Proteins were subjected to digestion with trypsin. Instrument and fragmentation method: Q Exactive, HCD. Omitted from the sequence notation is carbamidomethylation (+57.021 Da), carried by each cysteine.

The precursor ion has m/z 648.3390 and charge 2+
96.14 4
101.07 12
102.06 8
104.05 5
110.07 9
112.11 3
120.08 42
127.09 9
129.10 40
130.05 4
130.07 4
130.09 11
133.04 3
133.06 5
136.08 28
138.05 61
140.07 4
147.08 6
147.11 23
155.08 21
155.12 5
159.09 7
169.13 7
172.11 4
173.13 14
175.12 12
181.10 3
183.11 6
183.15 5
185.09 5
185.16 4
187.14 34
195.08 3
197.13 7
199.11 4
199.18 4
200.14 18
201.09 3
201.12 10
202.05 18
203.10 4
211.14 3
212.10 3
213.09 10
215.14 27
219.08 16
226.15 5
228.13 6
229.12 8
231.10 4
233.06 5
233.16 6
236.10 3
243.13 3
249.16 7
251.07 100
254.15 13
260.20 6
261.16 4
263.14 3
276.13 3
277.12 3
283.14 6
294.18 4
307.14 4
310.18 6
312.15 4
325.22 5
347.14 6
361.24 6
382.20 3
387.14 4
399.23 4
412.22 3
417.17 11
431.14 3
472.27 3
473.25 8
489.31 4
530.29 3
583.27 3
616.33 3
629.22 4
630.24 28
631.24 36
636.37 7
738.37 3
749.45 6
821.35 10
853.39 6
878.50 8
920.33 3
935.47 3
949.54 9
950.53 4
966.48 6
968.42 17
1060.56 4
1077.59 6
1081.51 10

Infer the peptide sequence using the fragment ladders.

Precursor (2+) at m/z 648.3390: neutral mass 1294.663 Da.

y series from the C-terminal end, starting value H2O + H+ (19.018):
y1 147.11: +128.09 = K
y2 260.20: +113.09 = L/I
y3 361.24: +101.04 = T
y4 489.31: +128.07 = Q
y5 636.37: +147.06 = F
y6 749.45: +113.08 = L/I
y7 878.50: +129.05 = E
y8 949.54: +71.04 = A
y9 1077.59: +128.05 = Q
From the last y ion to the whole peptide (MH+): 218.08 = a gap that fits A + M(+15.99), or M + S (order open)

b series, N-terminal end first, starting from the mass of a proton (1.007):
b2 219.08: +218.07 = a gap that fits A + M(+15.99), or M + S (order open)
b3 347.14: +128.06 = Q

Together the steps give <gap 218.07>QAELFQTLK, with each open stretch written as its mass. L = Leu or Ile.

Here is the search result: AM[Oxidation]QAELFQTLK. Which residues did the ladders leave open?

Gap 218.07 -> AM[Oxidation] (218.073)
Calculated mass 1294.659 Da; observed 1294.663 Da.

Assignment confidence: 0.99
Peak labels:
147.11  y1 +K
260.20  y2 +L
361.24  y3 +T
489.31  y4 +Q
636.37  y5 +F
749.45  y6 +L
878.50  y7 +E
949.54  y8 +A
1077.59  y9 +Q
219.08  b2 +AM[Oxidation]
347.14  b3 +Q
129.10  y1-H2O
130.09  y1-NH3
310.18  y5-NH3++
1060.56  y9-NH3
530.29  y9-H2O++
155.08  b2-CH4SO
283.14  b3-CH4SO
616.33  parent-CH4SO++
101.07  imm(Q)
102.06  imm(E)
104.05  imm(M)
120.08  imm(F)